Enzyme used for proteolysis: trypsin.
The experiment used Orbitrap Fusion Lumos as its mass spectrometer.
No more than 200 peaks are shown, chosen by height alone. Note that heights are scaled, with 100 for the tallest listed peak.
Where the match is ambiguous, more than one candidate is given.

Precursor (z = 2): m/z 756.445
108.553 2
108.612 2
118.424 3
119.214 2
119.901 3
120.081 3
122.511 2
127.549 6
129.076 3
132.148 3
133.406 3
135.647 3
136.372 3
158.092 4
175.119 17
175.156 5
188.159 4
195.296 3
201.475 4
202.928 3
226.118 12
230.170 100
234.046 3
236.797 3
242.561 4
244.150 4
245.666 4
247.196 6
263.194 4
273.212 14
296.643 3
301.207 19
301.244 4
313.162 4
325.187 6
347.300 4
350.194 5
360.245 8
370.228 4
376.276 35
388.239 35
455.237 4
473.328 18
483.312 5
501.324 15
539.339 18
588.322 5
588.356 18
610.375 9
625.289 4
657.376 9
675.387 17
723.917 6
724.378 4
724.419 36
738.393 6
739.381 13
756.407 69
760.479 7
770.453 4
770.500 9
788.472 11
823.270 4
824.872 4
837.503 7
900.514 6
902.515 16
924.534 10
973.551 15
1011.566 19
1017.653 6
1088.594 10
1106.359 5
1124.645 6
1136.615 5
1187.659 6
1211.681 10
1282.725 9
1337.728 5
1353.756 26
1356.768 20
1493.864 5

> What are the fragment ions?
376.276 y1, 539.339 y2, 610.375 y3, 724.419 y4, 837.503 y5, 924.534 y6, 1011.566 y7, 1124.645 y8, 1211.681 y9, 301.207 b1, 388.239 b2, 501.324 b3, 588.356 b4, 675.387 b5, 788.472 b6, 902.515 b7, 973.551 b8, 1136.615 b9, 370.228 b2-H2O, 483.312 b3-H2O, 657.376 b5-H2O, 273.212 a1, 360.245 a2, 473.328 a3, 760.479 a6, 230.170 cleaved tag

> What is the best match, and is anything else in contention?
(tmt)-ASISSINAYK(tmt)
Match probability: 0.99